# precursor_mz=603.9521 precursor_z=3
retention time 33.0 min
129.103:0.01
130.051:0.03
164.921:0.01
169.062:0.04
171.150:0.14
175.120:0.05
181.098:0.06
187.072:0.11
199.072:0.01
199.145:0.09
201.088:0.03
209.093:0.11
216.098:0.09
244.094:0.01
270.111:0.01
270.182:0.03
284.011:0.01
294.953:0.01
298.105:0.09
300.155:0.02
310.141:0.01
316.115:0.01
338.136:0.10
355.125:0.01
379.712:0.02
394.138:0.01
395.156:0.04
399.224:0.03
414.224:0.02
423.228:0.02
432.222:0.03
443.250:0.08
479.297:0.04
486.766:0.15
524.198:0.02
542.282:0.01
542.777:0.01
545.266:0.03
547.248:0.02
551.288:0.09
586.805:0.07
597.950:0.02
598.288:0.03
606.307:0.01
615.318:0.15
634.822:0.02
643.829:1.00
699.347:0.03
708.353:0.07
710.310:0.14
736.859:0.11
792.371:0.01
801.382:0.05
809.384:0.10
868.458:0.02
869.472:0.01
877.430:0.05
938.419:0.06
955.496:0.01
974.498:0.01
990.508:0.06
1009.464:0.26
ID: (pyro)-QPEGEGGAESPGAESLRVG
Confidence: 0.90
Other candidates: -
Mods: cyclisation to pyroglutamate on the N-terminus
Chemical formula: C74H116N22O31
Calculated mass: 1808.8177 Da
Matched intensity: 67%
Bond coverage: 9 of 18
Source protein: Transmembrane protein 79 (TMEM79, Q9BSE2)
Peak assignments:
y14++: 643.829
y10++: 486.766
y13++: 615.318
b2: 209.093
y16++: 736.859
int EG: 187.072
b3: 338.136
b17-H2O++: 809.384
y11++: 551.288
int EGE-H2O: 298.105
y9++: 443.250
y12++: 586.805
y15++: 708.353
a2: 181.098
y17++: 801.382
b4: 395.156
int EG-H2O: 169.062
precursor-NH3+++: 598.288
int AE: 201.088
y15-H2O++: 699.347
b5: 524.198
y9-NH3: 868.458
y14-H2O++: 634.822
precursor-H2O+++: 597.950
y10-NH3: 955.496
y11-H2O++: 542.282
y11-NH3++: 542.777
a3: 310.141
y17-H2O++: 792.371
int EGE: 316.115
y13-H2O++: 606.307
int GEG: 244.094

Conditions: The specimen is from Homo sapiens. Fragmentation by HCD.